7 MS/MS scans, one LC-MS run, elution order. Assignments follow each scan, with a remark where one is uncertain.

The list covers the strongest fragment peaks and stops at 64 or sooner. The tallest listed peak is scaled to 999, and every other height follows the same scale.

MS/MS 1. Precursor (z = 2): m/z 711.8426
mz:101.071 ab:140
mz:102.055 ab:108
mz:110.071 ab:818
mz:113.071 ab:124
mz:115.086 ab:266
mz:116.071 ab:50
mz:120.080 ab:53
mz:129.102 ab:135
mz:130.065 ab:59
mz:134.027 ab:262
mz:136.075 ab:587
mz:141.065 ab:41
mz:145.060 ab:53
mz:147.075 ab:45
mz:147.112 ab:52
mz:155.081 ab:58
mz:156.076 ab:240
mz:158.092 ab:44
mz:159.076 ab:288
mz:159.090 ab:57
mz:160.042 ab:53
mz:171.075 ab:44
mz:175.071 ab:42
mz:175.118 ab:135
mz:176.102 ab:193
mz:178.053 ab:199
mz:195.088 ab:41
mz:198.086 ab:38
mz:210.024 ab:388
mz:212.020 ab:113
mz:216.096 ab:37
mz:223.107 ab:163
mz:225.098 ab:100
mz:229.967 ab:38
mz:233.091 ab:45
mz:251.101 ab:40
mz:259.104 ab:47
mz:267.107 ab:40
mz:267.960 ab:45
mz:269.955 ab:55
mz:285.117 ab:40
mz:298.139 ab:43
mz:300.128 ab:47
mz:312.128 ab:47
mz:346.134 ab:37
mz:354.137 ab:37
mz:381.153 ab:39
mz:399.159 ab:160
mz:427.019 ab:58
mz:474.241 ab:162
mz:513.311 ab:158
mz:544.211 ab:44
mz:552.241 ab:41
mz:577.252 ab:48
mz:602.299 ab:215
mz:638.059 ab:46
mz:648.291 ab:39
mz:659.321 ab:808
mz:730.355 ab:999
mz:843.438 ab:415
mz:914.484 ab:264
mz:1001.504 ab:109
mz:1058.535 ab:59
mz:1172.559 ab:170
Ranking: {"YSGGGSALAGGAGGGAGR": "confident"}
Precursor error: +4.1 ppm
Cleavages seen: 10 of 17
Organism: Homo sapiens
Observed mass: 1421.671 Da
Order taken from the database: Y1-S2, G11-A12, G13-G17
What each peak is: 730.355 -> y10 | 659.321 -> y9 | 136.075 -> Y immonium | 843.438 -> y11 | 159.076 -> internal-SA | 914.484 -> y12 | 602.299 -> y8 | 1172.559 -> y16 | 223.107 -> a2 | 474.241 -> y6 | 175.118 -> y1 | 1001.504 -> y13 | 1058.535 -> y14 | 145.060 -> internal-SG | 259.104 -> internal-SGGG | 233.091 -> b2-H2O | 158.092 -> y1-NH3 | 141.065 -> internal-SA-H2O | 251.101 -> b2 | 198.086 -> internal-GSA-H2O | 216.096 -> internal-GSA

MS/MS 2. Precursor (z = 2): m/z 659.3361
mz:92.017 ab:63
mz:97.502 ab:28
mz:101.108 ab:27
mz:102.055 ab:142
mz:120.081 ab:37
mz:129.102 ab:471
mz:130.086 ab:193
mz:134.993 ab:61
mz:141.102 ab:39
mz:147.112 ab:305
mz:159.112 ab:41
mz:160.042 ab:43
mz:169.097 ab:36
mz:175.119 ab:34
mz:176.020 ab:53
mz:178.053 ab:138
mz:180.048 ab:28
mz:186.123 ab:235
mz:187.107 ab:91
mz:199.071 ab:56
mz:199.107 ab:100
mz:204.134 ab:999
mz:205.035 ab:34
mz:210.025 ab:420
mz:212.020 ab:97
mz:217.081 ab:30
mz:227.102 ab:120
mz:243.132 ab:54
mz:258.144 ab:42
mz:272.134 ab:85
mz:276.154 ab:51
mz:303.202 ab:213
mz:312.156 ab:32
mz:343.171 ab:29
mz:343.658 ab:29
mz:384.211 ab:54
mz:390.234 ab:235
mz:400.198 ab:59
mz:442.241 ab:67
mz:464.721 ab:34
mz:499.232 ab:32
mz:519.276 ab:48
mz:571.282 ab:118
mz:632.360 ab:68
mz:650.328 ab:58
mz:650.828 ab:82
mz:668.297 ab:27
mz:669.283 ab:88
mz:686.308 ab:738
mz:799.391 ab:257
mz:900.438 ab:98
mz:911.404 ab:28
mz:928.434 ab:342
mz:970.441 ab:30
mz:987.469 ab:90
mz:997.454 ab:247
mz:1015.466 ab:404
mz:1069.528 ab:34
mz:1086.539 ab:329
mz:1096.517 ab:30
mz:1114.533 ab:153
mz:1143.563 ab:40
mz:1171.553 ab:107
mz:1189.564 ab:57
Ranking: {"DAVREDIDSIGK": "leaning", "DAVREIDDSIGK": "doubtful"}
Observed mass: 1316.658 Da
What each peak is for the leading candidate: 204.134 -> y2 | 686.308 -> b6 | 129.102 -> y1-H2O | 1086.539 -> a10 | 147.112 -> y1 | 799.391 -> b7 | 186.123 -> y2-H2O | 130.086 -> y1-NH3 | 1114.533 -> b10 | 102.055 -> E immonium | 571.282 -> b5 | 1171.553 -> b11 | 187.107 -> y2-NH3 | 669.283 -> b6-NH3 | 650.828 -> parent-H2O²⁺ iso1 | 632.360 -> y6 | 442.241 -> b4 | 400.198 -> b7²⁺ | 650.328 -> parent-H2O²⁺ | 519.276 -> y5 | 258.144 -> a3 | 1143.563 -> a11 | 1096.517 -> b10-H2O | 343.658 -> b6²⁺ | 668.297 -> b6-H2O | 101.108 -> K immonium

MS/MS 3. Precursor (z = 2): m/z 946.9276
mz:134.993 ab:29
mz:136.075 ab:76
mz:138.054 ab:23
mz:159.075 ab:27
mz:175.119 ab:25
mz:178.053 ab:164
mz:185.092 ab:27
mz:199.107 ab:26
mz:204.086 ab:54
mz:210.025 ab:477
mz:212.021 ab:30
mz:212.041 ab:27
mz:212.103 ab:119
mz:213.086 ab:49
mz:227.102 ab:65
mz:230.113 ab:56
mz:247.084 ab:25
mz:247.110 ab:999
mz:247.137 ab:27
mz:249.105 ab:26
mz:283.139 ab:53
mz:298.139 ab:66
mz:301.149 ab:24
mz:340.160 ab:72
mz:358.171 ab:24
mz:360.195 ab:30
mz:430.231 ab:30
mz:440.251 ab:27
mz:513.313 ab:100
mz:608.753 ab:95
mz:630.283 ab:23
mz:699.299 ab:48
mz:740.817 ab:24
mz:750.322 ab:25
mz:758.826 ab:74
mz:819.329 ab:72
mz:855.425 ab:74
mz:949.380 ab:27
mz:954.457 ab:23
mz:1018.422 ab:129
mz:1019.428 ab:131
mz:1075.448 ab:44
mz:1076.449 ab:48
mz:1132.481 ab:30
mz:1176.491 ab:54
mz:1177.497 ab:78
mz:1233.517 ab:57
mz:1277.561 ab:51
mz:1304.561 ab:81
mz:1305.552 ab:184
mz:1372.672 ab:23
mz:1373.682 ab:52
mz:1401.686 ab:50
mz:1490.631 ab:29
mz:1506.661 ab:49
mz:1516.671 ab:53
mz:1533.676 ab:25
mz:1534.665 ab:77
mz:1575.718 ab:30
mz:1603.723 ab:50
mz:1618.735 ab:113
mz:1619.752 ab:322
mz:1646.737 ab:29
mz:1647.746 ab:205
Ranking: {"MDERGTEGAAGTGAQTLPM": "fairly confident"}
Precursor error: +0.1 ppm
Cleavages seen: 8 of 18
Organism: Homo sapiens
Observed mass: 1891.841 Da
Order taken from the database: M1-E7, G8-A10, Q15-T16, P18-M19
What each peak is: 247.110 -> y2 | 1019.428 -> b10 iso1 | 1018.422 -> b10 | 212.103 -> internal-AGT-H2O | 608.753 -> b13-NH3²⁺ | 1304.561 -> b14 | 1177.497 -> b12 iso1 | 758.826 -> b16-NH3²⁺ | 819.329 -> b7 | 1233.517 -> b13 | 230.113 -> internal-AGT | 1176.491 -> b12 | 283.139 -> internal-AQT-H2O | 1076.449 -> b11 iso1 | 1075.448 -> b11 | 360.195 -> y3 | 1646.737 -> b17 | 440.251 -> internal-QTLP | 1533.676 -> b16 | 358.171 -> internal-TGAQ | 301.149 -> internal-AQT

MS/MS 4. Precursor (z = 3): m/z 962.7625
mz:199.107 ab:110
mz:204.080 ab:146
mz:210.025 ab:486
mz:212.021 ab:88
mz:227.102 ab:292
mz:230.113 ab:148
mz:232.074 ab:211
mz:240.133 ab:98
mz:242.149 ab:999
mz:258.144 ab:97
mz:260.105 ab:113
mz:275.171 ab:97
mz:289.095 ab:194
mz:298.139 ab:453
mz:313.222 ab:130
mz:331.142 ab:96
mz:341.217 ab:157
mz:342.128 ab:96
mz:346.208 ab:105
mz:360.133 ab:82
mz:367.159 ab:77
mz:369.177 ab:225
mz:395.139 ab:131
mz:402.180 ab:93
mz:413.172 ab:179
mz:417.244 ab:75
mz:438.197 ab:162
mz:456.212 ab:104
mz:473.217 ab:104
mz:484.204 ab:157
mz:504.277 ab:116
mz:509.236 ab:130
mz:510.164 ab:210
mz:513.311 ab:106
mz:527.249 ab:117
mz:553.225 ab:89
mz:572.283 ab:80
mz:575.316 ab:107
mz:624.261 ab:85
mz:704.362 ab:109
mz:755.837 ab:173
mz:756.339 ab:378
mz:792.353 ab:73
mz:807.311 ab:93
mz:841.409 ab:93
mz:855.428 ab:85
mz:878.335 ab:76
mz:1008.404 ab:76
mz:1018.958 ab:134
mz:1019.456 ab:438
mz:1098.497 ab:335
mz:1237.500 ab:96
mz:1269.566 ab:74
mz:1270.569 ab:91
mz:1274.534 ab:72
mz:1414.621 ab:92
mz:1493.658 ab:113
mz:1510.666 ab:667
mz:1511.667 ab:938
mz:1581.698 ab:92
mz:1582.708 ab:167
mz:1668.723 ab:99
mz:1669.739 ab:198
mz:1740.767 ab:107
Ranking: {"GALVC[Carbamidomethyl]AYDPEAASAPGSGNPC[Carbamidomethyl]HEASAAQK": "confident"}
Precursor error: -1.8 ppm
Cleavages seen: 16 of 28
Organism: Homo sapiens
Observed mass: 2885.266 Da
Order taken from the database: G1-L3, C5-A6, Y7-D8, P9-A12, P15-S17, G18-N19, P20-C21, Q28-K29
What each peak is: 242.149 -> b3 | 1511.667 -> y15 iso1 | 1510.666 -> y15 | 298.139 -> internal-PEA | 1098.497 -> y10 | 369.177 -> internal-PEAA | 510.164 -> internal-C[Carbamidomethyl]AYD | 1669.739 -> y17 iso1 | 755.837 -> y15²⁺ | 1582.708 -> y16 iso1 | 341.217 -> b4 | 230.113 -> internal-AAS | 1018.958 -> y21²⁺ | 395.139 -> internal-C[Carbamidomethyl]AY | 313.222 -> a4 | 504.277 -> y5 | 1493.658 -> y15-NH3 | 704.362 -> y7 | 575.316 -> y6 | 346.208 -> y3 | 1668.723 -> y17 | 258.144 -> y2-NH3 | 275.171 -> y2 | 342.128 -> internal-DPE | 331.142 -> internal-VC[Carbamidomethyl]A | 841.409 -> y8 | 1581.698 -> y16 | 1270.569 -> y12 iso1 | 572.283 -> b6 | 417.244 -> y4 | 1269.566 -> y12

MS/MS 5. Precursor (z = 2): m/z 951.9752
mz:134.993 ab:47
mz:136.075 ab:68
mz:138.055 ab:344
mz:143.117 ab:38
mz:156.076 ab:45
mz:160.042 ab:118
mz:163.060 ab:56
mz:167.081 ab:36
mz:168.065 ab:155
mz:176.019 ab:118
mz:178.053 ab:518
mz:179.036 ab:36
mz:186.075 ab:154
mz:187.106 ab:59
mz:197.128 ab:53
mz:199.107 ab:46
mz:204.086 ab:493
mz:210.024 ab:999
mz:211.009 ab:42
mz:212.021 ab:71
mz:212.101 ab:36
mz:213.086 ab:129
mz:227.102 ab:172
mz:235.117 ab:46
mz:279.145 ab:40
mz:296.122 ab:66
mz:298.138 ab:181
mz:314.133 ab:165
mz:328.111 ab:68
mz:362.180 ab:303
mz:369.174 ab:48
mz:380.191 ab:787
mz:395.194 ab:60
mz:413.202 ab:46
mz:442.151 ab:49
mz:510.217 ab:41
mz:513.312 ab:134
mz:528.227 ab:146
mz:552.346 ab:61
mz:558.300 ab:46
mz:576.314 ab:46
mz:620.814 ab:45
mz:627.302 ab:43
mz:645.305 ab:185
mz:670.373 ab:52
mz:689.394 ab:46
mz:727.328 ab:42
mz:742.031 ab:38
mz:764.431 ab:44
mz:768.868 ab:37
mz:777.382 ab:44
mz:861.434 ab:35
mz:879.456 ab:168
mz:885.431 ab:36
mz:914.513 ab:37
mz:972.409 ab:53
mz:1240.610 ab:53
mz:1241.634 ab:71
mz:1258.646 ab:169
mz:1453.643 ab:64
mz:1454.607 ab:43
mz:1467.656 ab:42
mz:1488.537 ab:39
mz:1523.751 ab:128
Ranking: {"ELHPVLKNPDDPDTVDV": "fairly confident"}
Precursor error: -0.6 ppm
Cleavages seen: 5 of 16
Organism: Homo sapiens
Observed mass: 1901.936 Da
Order taken from the database: E1-H3, P4-V5, K7-N8, P9-D11, P12-V17
What each peak is: 380.191 -> b3 | 362.180 -> b3-H2O | 645.305 -> y6 | 1258.646 -> b11 | 314.133 -> internal-PDT | 528.227 -> internal-PDTVD | 1523.751 -> y14 | 328.111 -> internal-PDD | 296.122 -> internal-PDT-H2O | 552.346 -> internal-PVLKN | 972.409 -> y9 | 576.314 -> b5 | 689.394 -> b6 | 558.300 -> b5-H2O | 413.202 -> internal-PDTV | 620.814 -> b11-H2O²⁺ | 777.382 -> b14-H2O²⁺ | 914.513 -> b8-NH3

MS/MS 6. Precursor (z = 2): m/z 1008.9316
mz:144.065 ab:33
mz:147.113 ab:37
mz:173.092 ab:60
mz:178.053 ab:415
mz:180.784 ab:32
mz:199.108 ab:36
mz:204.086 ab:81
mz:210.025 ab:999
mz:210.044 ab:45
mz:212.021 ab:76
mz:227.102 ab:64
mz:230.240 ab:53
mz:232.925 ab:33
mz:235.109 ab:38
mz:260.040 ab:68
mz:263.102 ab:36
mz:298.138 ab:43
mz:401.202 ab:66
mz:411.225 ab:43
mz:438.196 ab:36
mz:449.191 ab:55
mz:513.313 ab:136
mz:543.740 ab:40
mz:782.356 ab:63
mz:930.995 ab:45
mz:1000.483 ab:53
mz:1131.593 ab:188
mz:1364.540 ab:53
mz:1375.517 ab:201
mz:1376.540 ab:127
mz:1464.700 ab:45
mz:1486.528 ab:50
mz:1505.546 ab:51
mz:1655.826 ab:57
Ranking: {"TAIDLQGSC[Carbamidomethyl]C[Carbamidomethyl]EGYLC[Carbamidomethyl]NR": "fairly confident"}
Precursor error: -0.6 ppm
Cleavages seen: 5 of 16
Organism: Homo sapiens
Observed mass: 2015.849 Da
Order taken from the database: T1-A2, I3-D4, L5-Q6, G7-E11, G12-L14, C15-R17
What each peak is: 1375.517 -> y11 | 401.202 -> b4 | 782.356 -> y6 | 173.092 -> b2 | 449.191 -> y3

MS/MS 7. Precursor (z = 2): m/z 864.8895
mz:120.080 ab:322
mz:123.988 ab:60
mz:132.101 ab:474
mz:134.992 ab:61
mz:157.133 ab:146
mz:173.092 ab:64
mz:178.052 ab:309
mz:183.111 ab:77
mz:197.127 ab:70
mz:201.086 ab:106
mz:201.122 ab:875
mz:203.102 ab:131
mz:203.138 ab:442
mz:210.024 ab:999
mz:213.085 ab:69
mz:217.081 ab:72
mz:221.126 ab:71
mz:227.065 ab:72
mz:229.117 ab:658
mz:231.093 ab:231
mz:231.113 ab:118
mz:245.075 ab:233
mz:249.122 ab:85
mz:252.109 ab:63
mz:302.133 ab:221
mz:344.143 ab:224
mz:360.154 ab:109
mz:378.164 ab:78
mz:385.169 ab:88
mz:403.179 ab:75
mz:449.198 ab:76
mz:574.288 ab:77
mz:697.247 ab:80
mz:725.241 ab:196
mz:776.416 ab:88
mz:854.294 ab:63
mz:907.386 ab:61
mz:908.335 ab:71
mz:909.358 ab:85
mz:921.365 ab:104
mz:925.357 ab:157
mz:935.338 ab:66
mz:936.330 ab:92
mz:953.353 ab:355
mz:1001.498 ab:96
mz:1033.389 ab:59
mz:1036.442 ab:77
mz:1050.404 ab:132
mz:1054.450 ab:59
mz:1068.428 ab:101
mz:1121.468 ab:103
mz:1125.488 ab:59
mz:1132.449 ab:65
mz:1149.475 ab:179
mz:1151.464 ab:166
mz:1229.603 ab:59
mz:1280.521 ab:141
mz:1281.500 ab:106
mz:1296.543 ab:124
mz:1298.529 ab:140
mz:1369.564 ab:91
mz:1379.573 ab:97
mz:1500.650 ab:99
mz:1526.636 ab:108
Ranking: {"VEDENDNHPVFTEAI": "confident"}
Precursor error: +0.3 ppm
Cleavages seen: 8 of 14
Organism: Homo sapiens
Observed mass: 1727.764 Da
Order taken from the database: V1-E2, E4-H8, T12-E13
What each peak is: 201.122 -> a2 | 229.117 -> b2 | 132.101 -> y1 | 203.138 -> y2 | 953.353 -> b8 | 120.080 -> F immonium | 245.075 -> internal-ED | 344.143 -> b3 | 302.133 -> internal-TEA | 1149.475 -> b10 | 925.357 -> a8 | 1050.404 -> b9 | 1296.543 -> b11 | 231.113 -> internal-FT-H2O | 360.154 -> internal-FTE-H2O | 1526.636 -> b13 | 201.086 -> internal-EA | 1500.650 -> y13 | 1379.573 -> b12-H2O | 936.330 -> b8-NH3 | 776.416 -> y7 | 249.122 -> internal-FT | 378.164 -> internal-FTE | 574.288 -> internal-PVFTE | 449.198 -> internal-FTEA | 217.081 -> internal-ED-CO | 227.065 -> internal-ED-H2O | 221.126 -> internal-FT-CO | 197.127 -> internal-PV | 935.338 -> b8-H2O | 1132.449 -> b10-NH3 | 173.092 -> internal-EA-CO | 252.109 -> internal-NH | 1033.389 -> b9-NH3

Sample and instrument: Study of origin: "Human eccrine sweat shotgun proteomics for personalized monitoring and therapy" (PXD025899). The sample was prepared from Homo sapiens. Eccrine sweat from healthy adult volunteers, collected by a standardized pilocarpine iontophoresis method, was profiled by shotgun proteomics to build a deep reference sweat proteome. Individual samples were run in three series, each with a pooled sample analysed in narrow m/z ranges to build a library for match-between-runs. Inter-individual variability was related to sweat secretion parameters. Experimental condition: run type: pooled QC. Digested with trypsin. Precursors were fragmented using HCD; instrument: Q Exactive Plus.